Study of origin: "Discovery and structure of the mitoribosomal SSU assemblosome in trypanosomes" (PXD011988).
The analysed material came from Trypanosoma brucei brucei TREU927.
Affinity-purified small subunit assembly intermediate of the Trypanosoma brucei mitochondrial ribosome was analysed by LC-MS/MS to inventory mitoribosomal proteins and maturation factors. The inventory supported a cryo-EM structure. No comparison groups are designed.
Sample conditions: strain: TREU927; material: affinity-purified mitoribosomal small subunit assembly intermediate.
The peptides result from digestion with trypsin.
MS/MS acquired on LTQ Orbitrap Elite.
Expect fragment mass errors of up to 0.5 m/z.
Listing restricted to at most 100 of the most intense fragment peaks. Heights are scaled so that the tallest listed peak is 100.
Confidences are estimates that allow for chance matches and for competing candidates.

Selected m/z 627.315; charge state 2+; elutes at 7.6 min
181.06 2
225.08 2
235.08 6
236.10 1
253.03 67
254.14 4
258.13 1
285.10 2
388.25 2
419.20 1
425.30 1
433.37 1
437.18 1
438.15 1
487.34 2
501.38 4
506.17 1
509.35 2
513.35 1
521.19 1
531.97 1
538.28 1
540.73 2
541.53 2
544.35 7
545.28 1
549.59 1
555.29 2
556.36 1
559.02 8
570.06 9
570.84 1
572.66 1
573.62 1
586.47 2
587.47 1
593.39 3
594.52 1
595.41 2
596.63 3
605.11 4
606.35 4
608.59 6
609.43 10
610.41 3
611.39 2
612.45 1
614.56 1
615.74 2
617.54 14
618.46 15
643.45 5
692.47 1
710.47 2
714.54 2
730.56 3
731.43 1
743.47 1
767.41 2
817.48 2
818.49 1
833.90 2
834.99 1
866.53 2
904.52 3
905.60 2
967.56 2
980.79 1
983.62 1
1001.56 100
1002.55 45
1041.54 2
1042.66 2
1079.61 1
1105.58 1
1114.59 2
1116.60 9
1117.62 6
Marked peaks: a2 = 225.08; b2-H2O = 235.08; b2 = 253.03; y3 = 388.25; y10++ = 501.38; y5 = 544.35; y5 isotope = 545.28; y11++ = 559.02; b6-H2O = 593.39; b6-H2O isotope = 594.52; parent-H2O++ = 618.46; y6 = 643.45; y7 = 730.56; y7 isotope = 731.43; y8 = 817.48; y8 isotope = 818.49; y9 = 904.52; y9 isotope = 905.60; y10 = 1001.56; y10 isotope = 1002.55; y11 = 1116.60; y11 isotope = 1117.62
Candidates, best first:
#1 HDPSSSVGVNVR	high, 99%
Theoretical neutral mass: 1252.6160 Da
Matched intensity: 70%
Taxon: Trypanosoma brucei
Precursor neutral mass: 1252.615 Da
Order not fixed by the main ion series: G8-V9, N10-R12